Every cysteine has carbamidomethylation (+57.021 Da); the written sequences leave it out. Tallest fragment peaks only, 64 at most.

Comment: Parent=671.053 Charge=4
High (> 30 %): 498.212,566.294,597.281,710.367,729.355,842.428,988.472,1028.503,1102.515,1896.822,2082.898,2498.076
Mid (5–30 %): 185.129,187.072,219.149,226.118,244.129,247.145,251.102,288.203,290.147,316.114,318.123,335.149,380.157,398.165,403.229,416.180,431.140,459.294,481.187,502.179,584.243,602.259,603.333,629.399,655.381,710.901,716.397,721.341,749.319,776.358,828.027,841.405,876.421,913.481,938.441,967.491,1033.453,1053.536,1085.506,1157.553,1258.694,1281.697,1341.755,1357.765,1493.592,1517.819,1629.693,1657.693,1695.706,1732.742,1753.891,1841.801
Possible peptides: {"AIGDDKWFCEDNKNFMLVYCR": "probable, 90%"}
Molecular formula: C118H173N31O35S3
Intensity explained: 35%
Backbone bonds with an ion: 8 of 20
From protein: ShKT domain-containing protein (NEMVEDRAFT_v1g233799, A7T1A9)
Protein positions: 40-60
Observed mass: 2680.183 Da
Residues whose order the peaks leave open: A1-I2, G3-K13, C20-R21
Annotation:
335.149	y_2
498.212	y_3
597.281	y_4
710.367	y_5
841.405	y_6
988.472	y_7
1102.515	y_8
185.129	b_2
318.123	y_2-NH3
481.187	y_3-NH3
721.341	y_11-H2O++
416.180	GDDK internal

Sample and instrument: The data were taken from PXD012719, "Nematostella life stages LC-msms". Origin (species): Nematostella vectensis. The sample was digested using trypsin. Measured on Q Exactive. Fragment peaks have been charge-reduced to 1+ wherever their charge could be determined.